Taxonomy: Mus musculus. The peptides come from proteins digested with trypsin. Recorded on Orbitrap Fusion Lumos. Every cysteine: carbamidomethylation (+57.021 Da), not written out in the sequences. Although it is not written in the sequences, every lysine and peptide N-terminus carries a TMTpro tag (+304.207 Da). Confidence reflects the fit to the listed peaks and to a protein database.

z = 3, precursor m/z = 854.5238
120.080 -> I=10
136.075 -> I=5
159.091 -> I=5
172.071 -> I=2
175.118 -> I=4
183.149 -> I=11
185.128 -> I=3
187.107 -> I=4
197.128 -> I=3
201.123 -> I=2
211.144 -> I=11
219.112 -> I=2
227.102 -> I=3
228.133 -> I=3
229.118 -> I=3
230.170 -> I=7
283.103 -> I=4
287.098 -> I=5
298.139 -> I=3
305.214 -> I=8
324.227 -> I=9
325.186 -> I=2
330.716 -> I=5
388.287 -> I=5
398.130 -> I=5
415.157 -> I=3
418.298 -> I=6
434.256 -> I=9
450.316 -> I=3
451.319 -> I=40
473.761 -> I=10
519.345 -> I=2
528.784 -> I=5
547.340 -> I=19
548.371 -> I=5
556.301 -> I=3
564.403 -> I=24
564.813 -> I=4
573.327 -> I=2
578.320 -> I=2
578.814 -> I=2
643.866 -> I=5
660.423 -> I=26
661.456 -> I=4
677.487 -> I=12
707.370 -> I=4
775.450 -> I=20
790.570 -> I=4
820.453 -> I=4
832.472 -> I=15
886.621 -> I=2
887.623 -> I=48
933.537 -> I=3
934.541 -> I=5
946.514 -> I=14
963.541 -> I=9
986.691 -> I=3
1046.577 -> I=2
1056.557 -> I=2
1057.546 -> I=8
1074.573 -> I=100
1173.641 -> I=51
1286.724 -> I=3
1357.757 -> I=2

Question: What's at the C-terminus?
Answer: K, that is, lysine.

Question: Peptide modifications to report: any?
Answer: No reportable modification.

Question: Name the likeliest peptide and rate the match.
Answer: ELLDGNQVLAAFVPLLLK
Estimated confidence: 0.99

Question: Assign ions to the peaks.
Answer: 451.319 [y1 +K]; 564.403 [y2 +L]; 677.487 [y3 +L]; 790.570 [y4 +L]; 887.623 [y5 +P]; 986.691 [y6 +V]; 434.256 [b1 +E]; 547.340 [b2 +L]; 660.423 [b3 +L]; 775.450 [b4 +D]; 832.472 [b5 +G]; 946.514 [b6 +N]; 1074.573 [b7 +Q]; 1173.641 [b8 +V]; 1286.724 [b9 +L]; 1357.757 [b10 +A]; 1056.557 [b7-H2O]; 1057.546 [b7-NH3]; 519.345 [a2]; 1046.577 [a7]; 172.071 [GN internal]; 183.149 [PL-CO internal]; 185.128 [LA internal]; 197.128 [VP internal]; 201.123 [LD-CO internal]; 211.144 [PL internal]; 219.112 [AF internal]; 228.133 [QV internal]; 229.118 [LD internal]; 287.098 [DGN internal]; 324.227 [PLL internal]; 415.157 [DGNQ internal]; 120.080 [imm F]; 305.214 [tag ion]

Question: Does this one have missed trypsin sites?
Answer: The peptide contains none.

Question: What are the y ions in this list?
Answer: y1, y2, y3, y4, y5 and y6.

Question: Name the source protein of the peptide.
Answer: Condensin complex subunit 1 (Ncapd2, Q8K2Z4), residues 993 to 1010.

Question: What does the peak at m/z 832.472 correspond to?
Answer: Identity of m/z 832.472: b5 - the first 5 residues (ELLDG), charge 1+.